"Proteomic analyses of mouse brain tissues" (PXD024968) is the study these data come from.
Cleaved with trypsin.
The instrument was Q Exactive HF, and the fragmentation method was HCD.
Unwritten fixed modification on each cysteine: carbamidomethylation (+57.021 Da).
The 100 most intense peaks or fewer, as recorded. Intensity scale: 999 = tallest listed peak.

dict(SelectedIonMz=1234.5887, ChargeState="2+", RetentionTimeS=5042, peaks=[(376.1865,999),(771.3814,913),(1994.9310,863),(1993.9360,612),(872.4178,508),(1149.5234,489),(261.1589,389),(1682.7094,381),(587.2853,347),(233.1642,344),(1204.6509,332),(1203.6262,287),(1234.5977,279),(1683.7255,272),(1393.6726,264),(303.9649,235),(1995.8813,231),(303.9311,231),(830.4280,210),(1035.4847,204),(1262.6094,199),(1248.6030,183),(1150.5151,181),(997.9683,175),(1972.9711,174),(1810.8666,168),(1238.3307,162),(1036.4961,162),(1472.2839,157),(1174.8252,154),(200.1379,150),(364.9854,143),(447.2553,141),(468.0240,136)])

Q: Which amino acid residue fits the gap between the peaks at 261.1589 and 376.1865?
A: Gap: 115.0276 | Match: aspartate (D) | Residue mass: 115.0269

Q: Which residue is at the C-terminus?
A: R (arginine).

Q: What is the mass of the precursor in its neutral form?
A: Neutral mass: 2467.163 Da; formula: (m/z − 1.00728) × 2.

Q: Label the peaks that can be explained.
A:
a2: 233.1642
b2: 261.1589
b3: 376.1865
y5: 587.2853
y7: 771.3814
y8: 872.4178
y9: 1035.4847
y9 isotope: 1036.4961
y10: 1149.5234
y11: 1262.6094
y14: 1682.7094
y14 isotope: 1683.7255
y17: 1993.9360
y17 isotope: 1994.9310

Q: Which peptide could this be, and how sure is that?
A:
1. FIDVPTLCEMLNYTPSPSNNR (prob. 99%)

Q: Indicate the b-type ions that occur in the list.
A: b2 and b3.

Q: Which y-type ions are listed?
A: y5, y7, y8, y9, y10, y11, y14 and y17.

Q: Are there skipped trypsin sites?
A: No missed cleavages.